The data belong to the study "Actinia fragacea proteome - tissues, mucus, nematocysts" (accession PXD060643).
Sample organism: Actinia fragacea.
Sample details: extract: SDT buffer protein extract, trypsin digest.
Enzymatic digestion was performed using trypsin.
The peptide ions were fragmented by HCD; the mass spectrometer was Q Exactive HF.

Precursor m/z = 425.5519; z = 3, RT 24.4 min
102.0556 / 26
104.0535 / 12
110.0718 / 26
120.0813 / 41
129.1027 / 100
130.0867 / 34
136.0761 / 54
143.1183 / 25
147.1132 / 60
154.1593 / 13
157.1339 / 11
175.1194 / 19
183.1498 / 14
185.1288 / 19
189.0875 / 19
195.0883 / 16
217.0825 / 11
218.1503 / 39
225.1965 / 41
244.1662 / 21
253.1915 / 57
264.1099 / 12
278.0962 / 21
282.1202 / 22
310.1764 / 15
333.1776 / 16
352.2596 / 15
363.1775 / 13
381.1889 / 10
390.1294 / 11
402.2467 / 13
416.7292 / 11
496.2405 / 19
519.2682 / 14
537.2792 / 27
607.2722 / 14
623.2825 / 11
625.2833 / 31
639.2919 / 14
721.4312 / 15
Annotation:
mz,ion
129.1027,y1-H2O
147.1132,y1
136.0761,Imm-Y
218.1503,y2
130.0867,y1-NH3
625.2833,y5
537.2792,b6
102.0556,Imm-E
110.0718,Imm-H
282.1202,b3
496.2405,y4
333.1776,y3
195.0883,b2
519.2682,b6-H2O
607.2722,y5-H2O
363.1775,b4-H2O
264.1099,b3-H2O
381.1889,b4
First choice: GHSVVGIEYDAK, very strong, 99%
Modified residues: none | Molecular formula: C56H87N15O19 | Calculated mass: 1273.6303 Da | Precursor mass error: +2.8 ppm | Share of listed intensity explained: 55% | From protein: thiopurine S-methyltransferase (LOC116308911, A0A6P8J5A9)